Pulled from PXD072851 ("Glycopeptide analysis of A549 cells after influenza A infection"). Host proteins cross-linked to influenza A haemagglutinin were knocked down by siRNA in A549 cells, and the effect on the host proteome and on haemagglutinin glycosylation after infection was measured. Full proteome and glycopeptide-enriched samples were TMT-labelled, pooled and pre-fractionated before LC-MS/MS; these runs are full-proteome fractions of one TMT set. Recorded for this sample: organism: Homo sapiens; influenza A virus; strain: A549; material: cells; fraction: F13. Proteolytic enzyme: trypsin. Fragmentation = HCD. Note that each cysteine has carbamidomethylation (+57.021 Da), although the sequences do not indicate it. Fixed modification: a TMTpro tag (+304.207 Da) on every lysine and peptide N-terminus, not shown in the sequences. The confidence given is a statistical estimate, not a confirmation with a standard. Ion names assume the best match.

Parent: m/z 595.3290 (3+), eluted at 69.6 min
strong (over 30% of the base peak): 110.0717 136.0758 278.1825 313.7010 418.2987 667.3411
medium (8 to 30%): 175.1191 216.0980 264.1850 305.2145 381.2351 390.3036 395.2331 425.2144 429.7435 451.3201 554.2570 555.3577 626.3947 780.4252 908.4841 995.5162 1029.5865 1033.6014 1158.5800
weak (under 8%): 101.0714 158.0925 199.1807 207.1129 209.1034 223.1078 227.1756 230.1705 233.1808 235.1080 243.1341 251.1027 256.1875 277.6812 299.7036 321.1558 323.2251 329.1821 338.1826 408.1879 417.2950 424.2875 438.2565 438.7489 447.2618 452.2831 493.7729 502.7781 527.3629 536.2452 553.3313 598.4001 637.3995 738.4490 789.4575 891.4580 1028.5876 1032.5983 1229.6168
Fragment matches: imm Q = 101.0714, imm H = 110.0717, imm Y = 136.0758, y1-NH3 = 158.0925, y1 = 175.1191, int(LL-CO) = 199.1807, int(AY-CO) = 207.1129, int(HA) = 209.1034, int(SQ) = 216.0980, int(YS-CO) = 223.1078, int(LL) = 227.1756, int(AY) = 235.1080, int(LE) = 243.1341, int(YS) = 251.1027, b2²⁺ = 278.1825, tag ion = 305.2145, b3²⁺ = 313.7010, y2-NH3 = 321.1558, int(SQL) = 329.1821, y2 = 338.1826, a1 = 390.3036, b4²⁺ = 395.2331, y3-NH3 = 408.1879, b1 = 418.2987, y3 = 425.2144, b5-H2O²⁺ = 429.7435, b5²⁺ = 438.7489, b6-H2O²⁺ = 493.7729, b6²⁺ = 502.7781, a2 = 527.3629, y4-H2O = 536.2452, y4 = 554.2570, b2 = 555.3577, a3 = 598.4001, b3 = 626.3947, y5 = 667.3411, y6 = 780.4252, b4 = 789.4575, y7-NH3 = 891.4580, y7 = 908.4841, y8 = 995.5162, y9 = 1158.5800, y10 = 1229.6168
Best candidate: IHAYSQLLESYR, probability 0.99
Modified residues: only the fixed ones
Intensity explained: 85%
Cleavages seen: 11 of 11
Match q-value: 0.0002
Protein match: 26S proteasome non-ATPase regulatory subunit 6 (PSMD6, Q15008)
Species: Homo sapiens
Measured neutral mass: 1782.965 Da